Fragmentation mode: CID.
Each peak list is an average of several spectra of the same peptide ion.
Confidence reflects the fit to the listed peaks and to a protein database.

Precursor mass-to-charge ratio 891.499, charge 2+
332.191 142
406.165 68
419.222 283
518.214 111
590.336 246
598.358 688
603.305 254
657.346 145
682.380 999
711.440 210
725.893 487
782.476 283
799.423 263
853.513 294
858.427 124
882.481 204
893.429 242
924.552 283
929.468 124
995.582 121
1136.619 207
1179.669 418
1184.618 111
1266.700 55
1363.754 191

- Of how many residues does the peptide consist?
  The peptide has 19 residues.

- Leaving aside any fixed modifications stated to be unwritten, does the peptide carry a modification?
  No.

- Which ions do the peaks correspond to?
  598.36: y6; 711.44: y7; 782.48: y8; 853.51: y9; 924.55: y10; 995.58: y11; 1179.67: y13; 590.34: y13^2; 1266.70: y14; 1363.75: y15; 682.38: y15^2; 725.89: y16^2; 799.42: y17^2; 332.19: b3; 419.22: b4; 603.31: b6; 858.43: b9; 929.47: b10; 1184.62: b13; 882.48: precursor-18^2

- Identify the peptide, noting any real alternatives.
  LAFSPSPSAAAALPAAALR
Confidence: 0.99